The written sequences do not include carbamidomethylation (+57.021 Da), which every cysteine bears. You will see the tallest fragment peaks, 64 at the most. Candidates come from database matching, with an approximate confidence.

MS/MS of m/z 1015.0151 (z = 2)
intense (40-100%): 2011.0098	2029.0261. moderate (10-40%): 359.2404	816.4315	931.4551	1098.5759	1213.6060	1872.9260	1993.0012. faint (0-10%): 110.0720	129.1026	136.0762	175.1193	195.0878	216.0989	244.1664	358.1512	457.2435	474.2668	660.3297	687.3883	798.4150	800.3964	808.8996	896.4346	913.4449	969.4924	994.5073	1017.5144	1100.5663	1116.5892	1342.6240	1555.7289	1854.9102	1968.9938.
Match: VALEACVQARN[Deamidated]EGRDLAR
Chance of being right: 90%
Modifications: deamidation on N11
Formula: C82H141N29O29S
Calculated mass: 2028.0171 Da
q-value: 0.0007
Precursor neutral mass: 2028.016 Da
Stretches of unproven order: V1-E4, A5-R10, G13-R14, L16-A17
What each peak is:
- 175.12: y1
- 359.24: y3
- 474.27: y4
- 687.39: y6
- 816.43: y7
- 931.46: y8
- 808.90: y14++
- 1098.58: b10
- 1213.61: b11
- 1854.91: b17
- 457.24: y4-NH3
- 798.42: y7-H2O
- 913.44: y8-H2O
- 2029.03: precursor

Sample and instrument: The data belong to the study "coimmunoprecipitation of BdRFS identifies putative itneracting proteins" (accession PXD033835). The specimen is from Brachypodium distachyon. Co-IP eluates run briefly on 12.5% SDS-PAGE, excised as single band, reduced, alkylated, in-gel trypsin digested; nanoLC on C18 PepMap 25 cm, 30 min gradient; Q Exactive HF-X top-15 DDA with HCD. Proteolytic enzyme: trypsin. Note that fragments of known charge are reported as if singly charged.